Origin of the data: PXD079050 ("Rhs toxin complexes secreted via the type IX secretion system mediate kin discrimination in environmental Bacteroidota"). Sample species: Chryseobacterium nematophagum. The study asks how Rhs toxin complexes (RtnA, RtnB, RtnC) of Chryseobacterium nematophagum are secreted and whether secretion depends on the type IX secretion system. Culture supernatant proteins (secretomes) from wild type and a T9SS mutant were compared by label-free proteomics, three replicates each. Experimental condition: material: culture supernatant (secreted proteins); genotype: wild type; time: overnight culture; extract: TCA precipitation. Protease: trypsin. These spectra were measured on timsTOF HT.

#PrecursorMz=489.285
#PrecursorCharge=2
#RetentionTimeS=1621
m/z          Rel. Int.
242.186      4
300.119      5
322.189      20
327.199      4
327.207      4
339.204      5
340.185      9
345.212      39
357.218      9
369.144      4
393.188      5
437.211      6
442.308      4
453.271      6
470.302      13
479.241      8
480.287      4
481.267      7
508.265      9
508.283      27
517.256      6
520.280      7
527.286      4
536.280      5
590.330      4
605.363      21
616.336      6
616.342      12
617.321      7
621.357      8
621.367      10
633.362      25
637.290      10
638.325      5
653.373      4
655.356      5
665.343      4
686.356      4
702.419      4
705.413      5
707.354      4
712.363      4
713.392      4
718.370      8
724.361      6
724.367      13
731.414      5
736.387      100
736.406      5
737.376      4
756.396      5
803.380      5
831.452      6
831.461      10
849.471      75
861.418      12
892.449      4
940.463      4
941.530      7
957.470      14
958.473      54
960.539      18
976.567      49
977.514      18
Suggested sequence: KLDIYPTK
Certainty: 0.99
Formula: C46H76N10O13; Theoretical neutral mass: 976.5593 Da; Backbone bonds with an ion: 6 of 7; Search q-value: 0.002; Order taken from the database: P6-T7
Ion assignments:
b2 242.19
y3-H2O 327.20
b3-H2O 339.20
b3-NH3 340.19
y3 345.21
b3 357.22
b4-NH3 453.27
b4 470.30
precursor-H2O^2 480.29
y4 508.28
a5 605.36
b5-NH3 616.34
y5 621.36
b5 633.36
b6-NH3 713.39
y6-H2O 718.37
y6 736.39
b7 831.46
y7 849.47